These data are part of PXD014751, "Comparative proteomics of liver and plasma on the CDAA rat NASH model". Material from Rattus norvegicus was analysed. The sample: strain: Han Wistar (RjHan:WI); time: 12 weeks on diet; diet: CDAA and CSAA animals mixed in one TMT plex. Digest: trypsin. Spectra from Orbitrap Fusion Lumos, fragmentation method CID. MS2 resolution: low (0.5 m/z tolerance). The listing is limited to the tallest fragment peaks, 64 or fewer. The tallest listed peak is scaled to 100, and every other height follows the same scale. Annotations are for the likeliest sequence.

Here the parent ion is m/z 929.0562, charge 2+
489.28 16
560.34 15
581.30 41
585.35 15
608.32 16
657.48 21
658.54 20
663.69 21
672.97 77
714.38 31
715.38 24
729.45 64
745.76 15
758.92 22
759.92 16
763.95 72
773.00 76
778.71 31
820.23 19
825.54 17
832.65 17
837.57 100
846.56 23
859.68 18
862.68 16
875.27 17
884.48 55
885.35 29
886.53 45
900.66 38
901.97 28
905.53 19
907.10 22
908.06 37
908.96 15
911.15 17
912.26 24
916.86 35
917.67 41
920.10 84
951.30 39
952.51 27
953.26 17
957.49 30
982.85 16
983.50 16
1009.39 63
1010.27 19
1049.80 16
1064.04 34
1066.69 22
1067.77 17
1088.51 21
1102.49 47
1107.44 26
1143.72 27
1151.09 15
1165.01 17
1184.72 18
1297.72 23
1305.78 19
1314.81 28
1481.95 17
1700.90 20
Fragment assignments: 489.28: y2 +LK[TMT6plex]; 560.34: y3 +A; 900.66: y6 +NII; 1143.72: y8 +QD; 585.35: b3 +[TMT6plex]-LIE; 714.38: b4 +E; 957.49: b6 +QD; 1184.72: b8 +NI; 1297.72: b9 +I; 1481.95: b11 +AL; 825.54: b5-NH3; 920.10: precursor-H2O^2
Proposed sequence: [TMT6plex]-LIEEQDNIIALK[TMT6plex] (0.90)
Calculated mass: 1856.1025 Da
Error: -2.5 ppm
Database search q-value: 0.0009
Source protein: Guanylate-binding protein 2 (Gbp2, Q63663)
Measured neutral mass: 1856.098 Da
Order not fixed by the main ion series: L1-E3, Q5-D6, N7-I8